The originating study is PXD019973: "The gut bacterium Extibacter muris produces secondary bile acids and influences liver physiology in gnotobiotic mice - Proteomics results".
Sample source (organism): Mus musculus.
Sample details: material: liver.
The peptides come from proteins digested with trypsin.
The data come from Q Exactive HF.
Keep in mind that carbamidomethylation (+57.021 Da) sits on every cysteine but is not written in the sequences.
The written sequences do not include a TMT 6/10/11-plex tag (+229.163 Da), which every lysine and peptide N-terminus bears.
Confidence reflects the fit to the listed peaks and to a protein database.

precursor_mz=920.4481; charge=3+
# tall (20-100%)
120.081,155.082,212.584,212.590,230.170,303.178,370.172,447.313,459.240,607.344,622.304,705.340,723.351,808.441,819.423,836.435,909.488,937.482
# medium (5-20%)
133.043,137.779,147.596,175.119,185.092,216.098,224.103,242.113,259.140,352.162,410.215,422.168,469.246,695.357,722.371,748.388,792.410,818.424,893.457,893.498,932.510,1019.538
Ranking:
- GGDYTLTPGSQSSEMSLPDCKA | 99%
PTMs: only the fixed ones | Theoretical neutral mass: 2758.3195 Da | Bonds covered: 11 of 21 | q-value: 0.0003 | Source protein: H-2 class I histocompatibility antigen, D-K alpha chain (H2-D1, P14426) | Species: Mus musculus | Measured neutral mass: 2758.322 Da | Order not shown by the fragments: G1-D3, P8-M15, K21-A22
Peaks accounted for:
imm(C(cam)) 133.043
int(PG) 155.082
int(SQ) 216.098
int(PGS-H2O) 224.103
tag ion 230.170
int(PGS) 242.113
int(PGSQ) 370.172
y(5)++ 410.215
y(2) 447.313
b(3) 459.240
y(3) 607.344
b(4) 622.304
a(5) 695.357
b(5)-H2O 705.340
y(4) 722.371
b(5) 723.351
a(6) 808.441
b(6)-H2O 818.424
y(5) 819.423
b(6) 836.435
a(7) 909.488
y(6) 932.510
b(7) 937.482
y(7) 1019.538